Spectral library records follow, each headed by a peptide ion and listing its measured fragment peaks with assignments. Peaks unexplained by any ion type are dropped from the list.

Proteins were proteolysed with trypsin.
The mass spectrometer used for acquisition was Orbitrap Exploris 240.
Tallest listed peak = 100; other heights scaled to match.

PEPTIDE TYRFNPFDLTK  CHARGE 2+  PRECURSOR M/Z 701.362
230.149; 7 = y2-H2O
237.123; 9 = a2
248.160; 36 = y2
360.158; 13 = int. PFD
361.244; 14 = y3
390.194; 8 = b6^2
476.269; 8 = y4
521.243; 20 = b8^2
682.330; 38 = b5
720.387; 8 = y6
898.450; 10 = a7
926.450; 10 = b7
1041.478; 100 = b8
1154.564; 23 = b9
1227.616; 10 = a10
1255.610; 11 = b10
Reliability: very strong, 99%